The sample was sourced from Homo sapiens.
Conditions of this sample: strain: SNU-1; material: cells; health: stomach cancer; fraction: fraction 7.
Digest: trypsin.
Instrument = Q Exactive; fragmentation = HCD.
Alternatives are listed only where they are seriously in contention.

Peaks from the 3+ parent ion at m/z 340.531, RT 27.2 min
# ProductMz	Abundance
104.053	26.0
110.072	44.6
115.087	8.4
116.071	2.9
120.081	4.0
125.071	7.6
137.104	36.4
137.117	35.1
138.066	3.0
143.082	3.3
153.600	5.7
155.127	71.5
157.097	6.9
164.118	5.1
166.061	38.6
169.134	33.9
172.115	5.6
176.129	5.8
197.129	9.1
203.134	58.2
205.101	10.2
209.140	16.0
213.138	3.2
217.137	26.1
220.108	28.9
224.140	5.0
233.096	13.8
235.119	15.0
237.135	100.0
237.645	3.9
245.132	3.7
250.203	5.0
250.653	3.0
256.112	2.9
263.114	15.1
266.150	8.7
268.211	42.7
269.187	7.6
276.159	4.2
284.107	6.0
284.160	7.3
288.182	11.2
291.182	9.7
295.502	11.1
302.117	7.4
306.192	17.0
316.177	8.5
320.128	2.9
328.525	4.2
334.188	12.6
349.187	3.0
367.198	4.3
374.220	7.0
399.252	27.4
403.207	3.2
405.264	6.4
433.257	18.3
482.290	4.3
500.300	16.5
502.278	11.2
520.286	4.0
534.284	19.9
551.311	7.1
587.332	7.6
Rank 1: VHPVSTMIK[Label:13C(6)15N(2)]
Confidence: confident
Modifications: a heavy SILAC label on K9
Molecular formula: C39[13C]6H78N10[15N]2O12S
Matched intensity: 64%
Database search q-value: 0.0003
Source protein: L-lactate dehydrogenase A chain (LDHA, P00338)
Position in protein: 270-278
Observed mass: 1018.571 Da
Residues whose order the peaks leave open: V1-H2
Marked peaks: 155.127 -> y1+ | 268.211 -> y2+ | 399.252 -> y3+ | 500.300 -> y4+ | 250.653 -> y4++ | 587.332 -> y5+ | 237.135 -> b2+ | 334.188 -> b3+ | 433.257 -> b4+ | 520.286 -> b5+ | 137.117 -> y1-H2O+ | 250.203 -> y2-H2O+ | 482.290 -> y4-H2O+ | 316.177 -> b3-H2O+ | 502.278 -> b5-H2O+ | 209.140 -> a2+ | 306.192 -> a3+ | 405.264 -> a4+ | 169.134 -> int(PV-CO) | 197.129 -> int(PV) | 205.101 -> int(TM-CO) | 217.137 -> int(MI-CO) | 233.096 -> int(TM) | 235.119 -> int(HP) | 245.132 -> int(MI) | 266.150 -> int(PVS-H2O) | 284.160 -> int(PVS) | 302.117 -> int(STM-H2O) | 320.128 -> int(STM) | 104.053 -> M immonium | 110.072 -> H immonium